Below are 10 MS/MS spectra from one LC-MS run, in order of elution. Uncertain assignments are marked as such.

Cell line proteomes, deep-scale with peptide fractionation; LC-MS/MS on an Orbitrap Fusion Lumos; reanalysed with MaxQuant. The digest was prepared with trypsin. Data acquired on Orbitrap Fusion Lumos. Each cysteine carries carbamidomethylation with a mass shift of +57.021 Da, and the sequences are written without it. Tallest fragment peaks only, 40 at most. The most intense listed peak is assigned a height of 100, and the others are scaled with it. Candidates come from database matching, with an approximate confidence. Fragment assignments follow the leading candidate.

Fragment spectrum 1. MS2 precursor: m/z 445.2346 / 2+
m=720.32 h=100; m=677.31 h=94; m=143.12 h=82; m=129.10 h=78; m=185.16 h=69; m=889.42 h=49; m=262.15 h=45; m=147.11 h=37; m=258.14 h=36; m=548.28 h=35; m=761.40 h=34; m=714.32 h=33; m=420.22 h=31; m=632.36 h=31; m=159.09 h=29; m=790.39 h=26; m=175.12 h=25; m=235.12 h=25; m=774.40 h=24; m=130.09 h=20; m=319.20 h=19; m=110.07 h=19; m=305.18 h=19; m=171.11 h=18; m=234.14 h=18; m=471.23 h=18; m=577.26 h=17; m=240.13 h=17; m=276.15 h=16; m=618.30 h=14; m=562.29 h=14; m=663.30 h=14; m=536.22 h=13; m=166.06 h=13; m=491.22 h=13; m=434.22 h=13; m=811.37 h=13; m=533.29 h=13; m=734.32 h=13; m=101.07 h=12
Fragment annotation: 147.11 -> y1; 319.20 -> y3; 434.22 -> y4; 562.29 -> y5; 677.31 -> y6; 790.39 -> y7; 129.10 -> y1-H2O; 130.09 -> y1-NH3; 185.16 -> a2; 101.07 -> immonium Q
Rank 1: VIDQDTAK
Confidence: 75%
Runners-up: VIDSQAEK, probability 25%
The fragments do not clearly separate these candidates.
Observed mass: 888.455 Da
Likely also present: KEVLDASK (2+), giving 234.14 -> y2; 258.14 -> b2; 305.18 -> y3; 533.29 -> y5; 632.36 -> y6; 761.40 -> y7

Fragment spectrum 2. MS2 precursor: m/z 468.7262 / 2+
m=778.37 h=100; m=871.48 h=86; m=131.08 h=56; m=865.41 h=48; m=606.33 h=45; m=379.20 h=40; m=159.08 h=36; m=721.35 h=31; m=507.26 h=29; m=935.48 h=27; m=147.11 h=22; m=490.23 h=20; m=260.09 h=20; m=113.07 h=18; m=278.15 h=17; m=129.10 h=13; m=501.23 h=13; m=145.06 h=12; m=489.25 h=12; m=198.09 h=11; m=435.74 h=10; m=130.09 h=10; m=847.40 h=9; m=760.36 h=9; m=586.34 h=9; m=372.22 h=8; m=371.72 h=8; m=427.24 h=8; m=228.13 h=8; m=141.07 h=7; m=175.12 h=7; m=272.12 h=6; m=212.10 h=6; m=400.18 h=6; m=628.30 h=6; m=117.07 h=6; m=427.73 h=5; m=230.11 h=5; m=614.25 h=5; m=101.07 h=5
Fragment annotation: 147.11 -> y1; 278.15 -> y2; 379.20 -> y3; 507.26 -> y4; 606.33 -> y5; 721.35 -> y6; 778.37 -> y7; 865.41 -> y8; 159.08 -> b2; 129.10 -> y1-H2O; 130.09 -> y1-NH3; 489.25 -> y4-H2O; 490.23 -> y4-NH3; 760.36 -> y7-H2O; 847.40 -> y8-H2O; 141.07 -> b2-H2O; 198.09 -> b3-H2O; 131.08 -> a2; 117.07 -> int(SG-CO); 145.06 -> int(SG); 212.10 -> int(QT-H2O); 228.13 -> int(VQ); 230.11 -> int(QT); 260.09 -> int(SGD); 272.12 -> int(GDV); 400.18 -> int(GDVQ); 101.07 -> immonium Q
Rank 1: ASGDVQTMK
Confidence: 99%
Runners-up: n/a
Observed mass: 935.438 Da

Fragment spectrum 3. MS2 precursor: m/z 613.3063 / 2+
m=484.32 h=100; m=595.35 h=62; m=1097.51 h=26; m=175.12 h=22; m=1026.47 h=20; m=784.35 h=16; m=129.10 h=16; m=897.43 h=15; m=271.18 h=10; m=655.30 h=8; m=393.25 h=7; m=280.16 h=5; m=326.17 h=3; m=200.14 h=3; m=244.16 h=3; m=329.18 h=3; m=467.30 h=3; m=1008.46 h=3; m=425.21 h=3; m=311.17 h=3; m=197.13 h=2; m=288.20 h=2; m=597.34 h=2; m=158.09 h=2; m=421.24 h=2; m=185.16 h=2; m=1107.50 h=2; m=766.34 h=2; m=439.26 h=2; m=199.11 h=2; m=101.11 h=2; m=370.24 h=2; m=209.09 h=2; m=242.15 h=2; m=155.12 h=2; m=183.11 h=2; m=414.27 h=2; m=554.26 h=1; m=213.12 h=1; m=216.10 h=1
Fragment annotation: 175.12 -> y1; 425.21 -> y3; 554.26 -> y4; 655.30 -> y5; 784.35 -> y6; 897.43 -> y7; 1026.47 -> y8; 1097.51 -> y9; 200.14 -> b2; 329.18 -> b3; 158.09 -> y1-NH3; 766.34 -> y6-H2O; 1008.46 -> y8-H2O; 183.11 -> b2-NH3; 311.17 -> b3-H2O; 101.11 -> a1
Rank 1: KAEIETEYSR
Confidence: 99%
Runners-up: n/a
Observed mass: 1224.598 Da

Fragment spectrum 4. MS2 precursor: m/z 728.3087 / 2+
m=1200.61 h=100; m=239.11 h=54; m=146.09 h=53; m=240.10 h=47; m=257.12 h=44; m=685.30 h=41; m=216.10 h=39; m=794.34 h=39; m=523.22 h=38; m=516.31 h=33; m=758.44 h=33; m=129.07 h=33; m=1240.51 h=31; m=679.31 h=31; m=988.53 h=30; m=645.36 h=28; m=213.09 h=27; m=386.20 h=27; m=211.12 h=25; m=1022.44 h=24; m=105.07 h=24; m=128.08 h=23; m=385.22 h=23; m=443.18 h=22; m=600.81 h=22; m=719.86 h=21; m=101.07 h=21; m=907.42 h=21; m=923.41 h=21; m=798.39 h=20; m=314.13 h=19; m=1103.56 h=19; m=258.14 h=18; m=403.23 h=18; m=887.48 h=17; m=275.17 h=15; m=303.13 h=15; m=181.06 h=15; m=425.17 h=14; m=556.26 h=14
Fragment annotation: 523.22 -> y4; 679.31 -> y6; 794.34 -> y7; 907.42 -> y8; 1022.44 -> y9; 1240.51 -> y11; 216.10 -> b2; 303.13 -> b3; 258.14 -> y2-H2O; 101.07 -> immonium Q
Rank 1: SQSMDIDGVSCEK
Confidence: 99%
Runners-up: n/a
Observed mass: 1454.603 Da

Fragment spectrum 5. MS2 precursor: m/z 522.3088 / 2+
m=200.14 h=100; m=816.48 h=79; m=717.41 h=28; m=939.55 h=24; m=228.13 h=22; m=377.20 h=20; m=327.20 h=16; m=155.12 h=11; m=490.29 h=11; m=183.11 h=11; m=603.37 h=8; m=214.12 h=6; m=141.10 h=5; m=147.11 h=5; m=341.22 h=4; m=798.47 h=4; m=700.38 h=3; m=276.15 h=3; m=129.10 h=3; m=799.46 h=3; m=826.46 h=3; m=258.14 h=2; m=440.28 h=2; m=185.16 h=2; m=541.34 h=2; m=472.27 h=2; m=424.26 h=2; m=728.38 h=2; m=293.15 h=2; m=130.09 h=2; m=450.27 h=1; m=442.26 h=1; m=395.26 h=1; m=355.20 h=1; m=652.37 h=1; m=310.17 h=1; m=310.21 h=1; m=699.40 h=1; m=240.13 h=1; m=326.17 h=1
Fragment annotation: 147.11 -> y1; 276.15 -> y2; 377.20 -> y3; 490.29 -> y4; 603.37 -> y5; 717.41 -> y6; 816.48 -> y7; 228.13 -> b2; 327.20 -> b3; 129.10 -> y1-H2O; 130.09 -> y1-NH3; 258.14 -> y2-H2O; 472.27 -> y4-H2O; 699.40 -> y6-H2O; 700.38 -> y6-NH3; 798.47 -> y7-H2O; 310.17 -> b3-NH3; 200.14 -> a2; 214.12 -> int(VN); 341.22 -> int(NLL); 440.28 -> int(IVNL); 442.26 -> int(NLLT)
Rank 1: NIVNLLTEK
Confidence: 99%
Runners-up: n/a
Observed mass: 1042.603 Da

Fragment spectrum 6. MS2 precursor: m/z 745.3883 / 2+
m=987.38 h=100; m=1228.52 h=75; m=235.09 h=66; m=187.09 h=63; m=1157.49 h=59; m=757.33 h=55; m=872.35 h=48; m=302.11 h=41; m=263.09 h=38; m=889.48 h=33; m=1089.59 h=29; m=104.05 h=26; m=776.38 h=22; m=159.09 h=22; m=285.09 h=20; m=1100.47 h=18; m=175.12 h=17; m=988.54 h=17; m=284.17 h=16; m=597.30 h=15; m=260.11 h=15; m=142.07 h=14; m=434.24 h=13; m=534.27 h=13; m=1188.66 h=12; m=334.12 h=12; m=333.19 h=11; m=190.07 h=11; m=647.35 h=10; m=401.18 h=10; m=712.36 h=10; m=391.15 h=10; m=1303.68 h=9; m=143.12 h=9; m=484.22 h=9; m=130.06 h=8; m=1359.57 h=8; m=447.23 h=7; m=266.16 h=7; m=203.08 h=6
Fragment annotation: 284.17 -> y2; 447.23 -> y3; 534.27 -> y4; 647.35 -> y5; 889.48 -> y7; 988.54 -> y8; 1089.59 -> y9; 1188.66 -> y10; 1303.68 -> y11; 302.11 -> b2; 401.18 -> b3; 266.16 -> y2-H2O; 484.22 -> b4-H2O; 159.09 -> immonium W
Rank 1: WDVTVLELSYHK
Confidence: 99%
Runners-up: n/a
Observed mass: 1488.762 Da

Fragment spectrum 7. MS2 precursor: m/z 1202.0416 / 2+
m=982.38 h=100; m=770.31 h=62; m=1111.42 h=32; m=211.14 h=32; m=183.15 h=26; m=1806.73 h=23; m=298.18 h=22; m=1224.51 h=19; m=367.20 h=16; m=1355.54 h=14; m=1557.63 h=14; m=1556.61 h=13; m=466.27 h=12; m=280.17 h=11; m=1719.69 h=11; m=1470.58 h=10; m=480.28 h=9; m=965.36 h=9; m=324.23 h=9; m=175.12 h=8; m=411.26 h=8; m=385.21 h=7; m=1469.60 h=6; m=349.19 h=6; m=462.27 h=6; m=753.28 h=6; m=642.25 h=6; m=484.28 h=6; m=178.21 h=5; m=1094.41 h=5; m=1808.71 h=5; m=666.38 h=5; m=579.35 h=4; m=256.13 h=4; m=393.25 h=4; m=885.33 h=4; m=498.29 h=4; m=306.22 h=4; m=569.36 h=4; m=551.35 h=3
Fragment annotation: 175.12 -> y1; 642.25 -> y4; 770.31 -> y5; 885.33 -> y6; 982.38 -> y7; 1111.42 -> y8; 1224.51 -> y9; 1355.54 -> y10; 1469.60 -> y11; 1556.61 -> y12; 1719.69 -> y13; 1806.73 -> y14; 211.14 -> b2; 324.23 -> b3; 411.26 -> b4; 498.29 -> b5; 753.28 -> y5-NH3; 965.36 -> y7-NH3; 1094.41 -> y8-NH3; 306.22 -> b3-H2O; 393.25 -> b4-H2O; 480.28 -> b5-H2O; 579.35 -> b6-H2O; 666.38 -> b7-H2O; 183.15 -> a2; 280.17 -> int(PLS-H2O); 298.18 -> int(PLS); 385.21 -> int(PLSS); 484.28 -> int(PLSSV); 1557.63 -> y12 iso1
Rank 1: LPLSSVSYSNMIEPDQCFCR
Confidence: 99%
Runners-up: n/a
Observed mass: 2402.069 Da

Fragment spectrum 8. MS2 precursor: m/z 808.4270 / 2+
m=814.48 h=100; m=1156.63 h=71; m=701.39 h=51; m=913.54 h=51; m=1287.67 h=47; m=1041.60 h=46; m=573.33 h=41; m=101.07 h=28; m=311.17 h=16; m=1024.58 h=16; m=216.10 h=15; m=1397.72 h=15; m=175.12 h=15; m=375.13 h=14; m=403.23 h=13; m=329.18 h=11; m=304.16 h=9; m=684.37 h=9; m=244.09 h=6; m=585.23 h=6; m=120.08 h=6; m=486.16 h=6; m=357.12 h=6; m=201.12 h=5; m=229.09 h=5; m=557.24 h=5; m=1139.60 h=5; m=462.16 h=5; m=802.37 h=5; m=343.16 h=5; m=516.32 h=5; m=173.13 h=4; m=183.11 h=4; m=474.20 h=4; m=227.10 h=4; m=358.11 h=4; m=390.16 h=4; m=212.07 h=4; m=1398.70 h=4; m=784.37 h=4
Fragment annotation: 175.12 -> y1; 304.16 -> y2; 403.23 -> y3; 516.32 -> y4; 573.33 -> y5; 701.39 -> y6; 814.48 -> y7; 913.54 -> y8; 1041.60 -> y9; 1156.63 -> y10; 1287.67 -> y11; 201.12 -> b2; 329.18 -> b3; 802.37 -> b7; 684.37 -> y6-NH3; 1024.58 -> y9-NH3; 1139.60 -> y10-NH3; 1397.72 -> y12-H2O; 1398.70 -> y12-NH3; 183.11 -> b2-H2O; 311.17 -> b3-H2O; 557.24 -> b5-H2O; 784.37 -> b7-H2O; 173.13 -> a2; 216.10 -> int(SQ); 244.09 -> int(DQ); 343.16 -> int(DQV); 375.13 -> int(QMD); 462.16 -> int(SQMD); 474.20 -> int(MDQV); 101.07 -> immonium Q
Rank 1: LSQMDQVIQGLVER
Confidence: 99%
Runners-up: n/a
Observed mass: 1614.839 Da

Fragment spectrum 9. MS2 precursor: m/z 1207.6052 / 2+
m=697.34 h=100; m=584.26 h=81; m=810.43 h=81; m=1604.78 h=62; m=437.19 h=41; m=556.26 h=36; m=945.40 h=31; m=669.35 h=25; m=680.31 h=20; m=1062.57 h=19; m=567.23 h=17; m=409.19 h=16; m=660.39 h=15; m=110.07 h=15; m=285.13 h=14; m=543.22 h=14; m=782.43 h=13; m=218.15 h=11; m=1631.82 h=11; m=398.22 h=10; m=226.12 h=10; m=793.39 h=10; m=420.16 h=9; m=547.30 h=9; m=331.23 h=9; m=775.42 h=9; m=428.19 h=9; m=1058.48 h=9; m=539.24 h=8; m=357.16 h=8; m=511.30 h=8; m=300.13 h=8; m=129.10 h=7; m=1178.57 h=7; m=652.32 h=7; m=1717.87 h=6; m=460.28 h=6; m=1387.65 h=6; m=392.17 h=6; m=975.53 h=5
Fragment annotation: 218.15 -> y2; 331.23 -> y3; 460.28 -> y4; 547.30 -> y5; 660.39 -> y6; 775.42 -> y7; 975.53 -> y9; 1062.57 -> y10; 1604.78 -> y15; 1717.87 -> y16; 300.13 -> b3; 437.19 -> b4; 584.26 -> b5; 697.34 -> b6; 810.43 -> b7; 129.10 -> y1-H2O; 420.16 -> b4-NH3; 567.23 -> b5-NH3; 680.31 -> b6-NH3; 793.39 -> b7-NH3; 409.19 -> a4; 556.26 -> a5; 669.35 -> a6; 782.43 -> a7; 226.12 -> int(PQ); 285.13 -> int(HF); 357.16 -> int(PQM); 398.22 -> int(HFI); 428.19 -> int(PQMA); 511.30 -> int(HFII); 543.22 -> int(PQMAD); 110.07 -> immonium H
Rank 1: NGQHFIIPQMADSSLDLSELAK
Confidence: 99%
Runners-up: n/a
Observed mass: 2413.196 Da

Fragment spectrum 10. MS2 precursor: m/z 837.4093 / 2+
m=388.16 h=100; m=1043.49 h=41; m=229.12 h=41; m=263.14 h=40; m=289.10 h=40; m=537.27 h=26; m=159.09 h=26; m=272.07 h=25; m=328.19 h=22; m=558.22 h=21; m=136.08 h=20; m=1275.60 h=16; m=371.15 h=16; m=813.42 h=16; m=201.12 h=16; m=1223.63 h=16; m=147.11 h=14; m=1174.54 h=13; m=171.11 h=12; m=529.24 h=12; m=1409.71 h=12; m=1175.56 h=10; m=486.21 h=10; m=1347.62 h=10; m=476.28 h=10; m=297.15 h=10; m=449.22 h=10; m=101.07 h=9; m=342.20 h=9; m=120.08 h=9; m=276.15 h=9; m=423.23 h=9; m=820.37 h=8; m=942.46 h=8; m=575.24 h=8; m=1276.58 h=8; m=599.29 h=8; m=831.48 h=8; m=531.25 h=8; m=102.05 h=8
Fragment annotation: 147.11 -> y1; 276.15 -> y2; 423.23 -> y3; 537.27 -> y4; 813.42 -> y6; 942.46 -> y7; 1043.49 -> y8; 1174.54 -> y9; 1275.60 -> y10; 229.12 -> b2; 328.19 -> b3; 201.12 -> a2; 102.05 -> immonium E; 120.08 -> immonium F; 136.08 -> immonium Y
Rank 1: LDVATMTEYLNFEK
Confidence: 99%
Runners-up: n/a
Observed mass: 1672.804 Da
Likely also present: GHQYLLEEGEYPDWSHWGGYDELLTSLR (4+), giving 476.28 -> y4; 486.21 -> b4; 1223.63 -> y11; 1409.71 -> y12